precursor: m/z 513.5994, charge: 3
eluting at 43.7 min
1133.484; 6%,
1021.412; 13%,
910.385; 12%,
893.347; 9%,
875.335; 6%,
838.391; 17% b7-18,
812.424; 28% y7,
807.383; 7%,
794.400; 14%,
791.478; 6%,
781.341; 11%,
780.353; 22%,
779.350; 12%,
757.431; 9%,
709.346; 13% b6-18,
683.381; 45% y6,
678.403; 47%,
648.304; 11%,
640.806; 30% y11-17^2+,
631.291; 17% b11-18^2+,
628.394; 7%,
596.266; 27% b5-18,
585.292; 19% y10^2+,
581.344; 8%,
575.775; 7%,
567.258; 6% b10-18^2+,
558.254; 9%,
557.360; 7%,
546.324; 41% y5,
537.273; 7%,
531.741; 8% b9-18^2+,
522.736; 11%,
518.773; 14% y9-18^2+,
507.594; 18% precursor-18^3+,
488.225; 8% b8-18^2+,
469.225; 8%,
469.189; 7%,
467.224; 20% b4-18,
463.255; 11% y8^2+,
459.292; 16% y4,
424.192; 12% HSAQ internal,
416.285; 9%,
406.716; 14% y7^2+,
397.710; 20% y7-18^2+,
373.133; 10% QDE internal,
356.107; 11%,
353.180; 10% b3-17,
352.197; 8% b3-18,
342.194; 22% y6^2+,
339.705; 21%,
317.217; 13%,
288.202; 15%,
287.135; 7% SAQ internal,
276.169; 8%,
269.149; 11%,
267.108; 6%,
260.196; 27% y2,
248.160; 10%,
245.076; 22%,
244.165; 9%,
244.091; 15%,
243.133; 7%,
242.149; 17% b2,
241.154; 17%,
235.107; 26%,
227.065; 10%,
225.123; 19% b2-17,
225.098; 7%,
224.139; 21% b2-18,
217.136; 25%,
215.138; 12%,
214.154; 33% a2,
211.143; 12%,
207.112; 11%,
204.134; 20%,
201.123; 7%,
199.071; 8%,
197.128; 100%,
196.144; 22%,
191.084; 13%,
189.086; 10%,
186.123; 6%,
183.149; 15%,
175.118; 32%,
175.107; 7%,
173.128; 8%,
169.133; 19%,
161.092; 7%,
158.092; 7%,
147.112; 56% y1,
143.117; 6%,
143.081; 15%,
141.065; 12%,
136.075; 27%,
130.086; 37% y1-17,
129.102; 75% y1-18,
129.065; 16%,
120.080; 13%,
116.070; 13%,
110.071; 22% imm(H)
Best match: QLQDEIEHSAQLK 99%
Modifications: none | Chemical formula: C65H107N19O24 | Calculated monoisotopic mass: 1537.7736 Da | Precursor error: +1.8 ppm | Protein: Centriole and centriolar satellite protein OFD1 (OFD1, O75665) | Protein positions: 510-522 | Protein's organism: Homo sapiens | Order taken from the database: Q1-L2, D4-E5, A10-Q11

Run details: Species of origin: Homo sapiens. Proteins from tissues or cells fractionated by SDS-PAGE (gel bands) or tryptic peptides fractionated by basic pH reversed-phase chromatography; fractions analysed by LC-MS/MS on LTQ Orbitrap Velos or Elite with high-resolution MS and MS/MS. The sample: clinical group: histologically normal; time: adult; material: CD8+ T cells; extract: basic reversed-phase peptide fractionation; method: basic reversed-phase fractionation, LTQ Orbitrap Elite; fraction: 22. Digestion enzyme: trypsin. The fragmentation method was HCD.